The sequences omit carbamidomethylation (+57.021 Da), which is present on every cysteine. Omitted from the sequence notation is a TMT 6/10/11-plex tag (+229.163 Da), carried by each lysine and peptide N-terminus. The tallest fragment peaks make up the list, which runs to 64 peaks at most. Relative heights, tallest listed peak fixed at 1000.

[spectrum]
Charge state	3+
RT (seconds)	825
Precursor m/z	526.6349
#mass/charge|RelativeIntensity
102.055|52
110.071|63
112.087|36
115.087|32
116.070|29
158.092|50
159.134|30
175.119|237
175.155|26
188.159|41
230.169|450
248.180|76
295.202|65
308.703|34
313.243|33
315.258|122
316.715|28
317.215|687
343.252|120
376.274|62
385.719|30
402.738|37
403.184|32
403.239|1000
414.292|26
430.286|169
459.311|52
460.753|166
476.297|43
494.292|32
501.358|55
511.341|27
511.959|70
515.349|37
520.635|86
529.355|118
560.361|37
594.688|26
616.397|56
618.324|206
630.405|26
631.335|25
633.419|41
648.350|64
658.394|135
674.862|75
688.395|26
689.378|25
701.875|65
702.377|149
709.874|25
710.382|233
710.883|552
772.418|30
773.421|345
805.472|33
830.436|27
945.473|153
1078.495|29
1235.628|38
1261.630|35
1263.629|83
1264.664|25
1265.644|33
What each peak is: y(1) +R (175.119), y(6) (773.421), y(7)^2 +F (460.753), y(10) +SLD (1235.628), y(10)^2 (618.324), b(1) +L (343.252), b(2) +S (430.286), b(4) +LD (658.394), b(5) +F (805.472), b(10)^2 (702.377), y(1)-NH3 (158.092), a(1) (315.258), a(4) (630.405), precursor-H2O^3 (520.635), R-NH3 immonium (112.087), cleaved tag (230.169)
Candidates, best first:
* LSLDFLDDVRR, moderate
Neutral mass: 1576.883 Da

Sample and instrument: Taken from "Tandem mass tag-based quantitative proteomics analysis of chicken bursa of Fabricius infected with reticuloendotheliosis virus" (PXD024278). The specimen is from Gallus gallus. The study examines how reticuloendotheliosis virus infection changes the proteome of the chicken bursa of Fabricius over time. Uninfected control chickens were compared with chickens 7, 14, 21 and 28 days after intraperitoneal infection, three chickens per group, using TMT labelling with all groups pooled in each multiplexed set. The protease used was trypsin. The peptide ions were fragmented by HCD; the mass spectrometer was Q Exactive Plus.